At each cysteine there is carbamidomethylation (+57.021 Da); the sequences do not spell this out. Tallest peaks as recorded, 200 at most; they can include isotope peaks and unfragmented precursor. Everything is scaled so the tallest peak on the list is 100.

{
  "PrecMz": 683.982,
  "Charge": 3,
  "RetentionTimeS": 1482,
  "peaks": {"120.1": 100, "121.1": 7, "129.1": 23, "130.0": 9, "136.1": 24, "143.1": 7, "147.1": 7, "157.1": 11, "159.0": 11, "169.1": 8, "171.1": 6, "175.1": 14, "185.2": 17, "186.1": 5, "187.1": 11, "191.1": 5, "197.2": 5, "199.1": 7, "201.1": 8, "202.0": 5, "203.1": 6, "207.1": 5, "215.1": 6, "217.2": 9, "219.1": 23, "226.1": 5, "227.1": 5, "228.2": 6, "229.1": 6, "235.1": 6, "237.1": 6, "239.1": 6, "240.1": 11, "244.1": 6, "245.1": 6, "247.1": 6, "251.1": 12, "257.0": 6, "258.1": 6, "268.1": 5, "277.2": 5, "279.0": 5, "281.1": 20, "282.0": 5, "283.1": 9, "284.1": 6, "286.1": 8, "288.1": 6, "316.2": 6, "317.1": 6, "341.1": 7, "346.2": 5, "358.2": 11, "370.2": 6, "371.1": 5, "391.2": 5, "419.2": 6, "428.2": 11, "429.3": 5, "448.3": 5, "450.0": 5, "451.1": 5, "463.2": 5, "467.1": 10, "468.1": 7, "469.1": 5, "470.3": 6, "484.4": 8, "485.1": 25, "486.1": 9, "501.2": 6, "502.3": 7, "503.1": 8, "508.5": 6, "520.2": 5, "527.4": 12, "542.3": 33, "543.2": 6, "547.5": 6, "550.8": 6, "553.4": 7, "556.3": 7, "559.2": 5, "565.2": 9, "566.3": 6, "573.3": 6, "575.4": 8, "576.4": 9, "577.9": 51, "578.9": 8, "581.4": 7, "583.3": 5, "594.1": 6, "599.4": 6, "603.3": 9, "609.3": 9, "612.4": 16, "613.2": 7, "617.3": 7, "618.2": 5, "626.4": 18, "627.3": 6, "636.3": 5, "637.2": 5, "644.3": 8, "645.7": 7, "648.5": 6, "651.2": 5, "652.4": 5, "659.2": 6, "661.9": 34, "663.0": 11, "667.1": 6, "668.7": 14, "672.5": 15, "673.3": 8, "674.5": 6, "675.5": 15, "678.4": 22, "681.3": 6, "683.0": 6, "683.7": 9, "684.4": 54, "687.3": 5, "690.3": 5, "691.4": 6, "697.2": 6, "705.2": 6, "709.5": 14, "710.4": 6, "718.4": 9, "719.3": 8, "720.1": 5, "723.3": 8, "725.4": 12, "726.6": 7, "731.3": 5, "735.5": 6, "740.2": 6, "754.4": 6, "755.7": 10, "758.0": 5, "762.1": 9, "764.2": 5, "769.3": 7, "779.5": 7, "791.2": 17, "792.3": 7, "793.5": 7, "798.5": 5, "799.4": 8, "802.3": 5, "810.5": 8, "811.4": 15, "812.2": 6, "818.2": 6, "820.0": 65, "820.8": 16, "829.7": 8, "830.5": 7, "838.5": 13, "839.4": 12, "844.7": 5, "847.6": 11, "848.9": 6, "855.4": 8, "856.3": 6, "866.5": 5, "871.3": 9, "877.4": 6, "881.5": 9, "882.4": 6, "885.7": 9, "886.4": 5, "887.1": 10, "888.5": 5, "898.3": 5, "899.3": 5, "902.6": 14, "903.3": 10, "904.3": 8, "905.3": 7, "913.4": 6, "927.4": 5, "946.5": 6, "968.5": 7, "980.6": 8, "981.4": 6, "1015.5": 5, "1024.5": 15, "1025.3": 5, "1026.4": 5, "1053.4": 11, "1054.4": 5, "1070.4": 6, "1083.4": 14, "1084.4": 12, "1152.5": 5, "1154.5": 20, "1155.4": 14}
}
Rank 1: RLIGYHDLDAPANSDMFD
Confidence: 99%
Mods: none
Molecular formula: C89H132N24O30S
Matched intensity: 26%
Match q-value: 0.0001
Taxon: Drosophila melanogaster
Measured neutral mass: 2048.924 Da
Order taken from the database: R1-Y5, H6-D7, N13-D15, F17-D18
Fragment ions: imm F (120.1); b15++ (820.0); b10++ (577.9); b12++ (661.9); b9++ (542.3); imm Y (136.1); a1+ (129.1); y2+ (281.1); b10+ (1154.5); b11++ (626.4); b10+ isotope (1155.4); b9+ (1083.4); b9+ isotope (1084.4); b7++ (428.2); b16++ (885.7); b5+ (603.3); y7+ (799.4); b7+ (855.4); b8+ (968.5); b7+ isotope (856.3)

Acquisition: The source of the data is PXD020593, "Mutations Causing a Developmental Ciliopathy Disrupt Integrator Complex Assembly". The study covers Drosophila melanogaster and Homo sapiens. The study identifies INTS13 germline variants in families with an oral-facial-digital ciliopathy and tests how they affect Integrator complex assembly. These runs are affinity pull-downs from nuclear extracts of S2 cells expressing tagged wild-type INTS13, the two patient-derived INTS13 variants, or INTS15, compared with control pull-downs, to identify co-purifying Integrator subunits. Digestion of the proteins employed trypsin. The peptides were measured on Orbitrap Fusion. Low-resolution MS/MS; allow 0.5 m/z on fragment masses.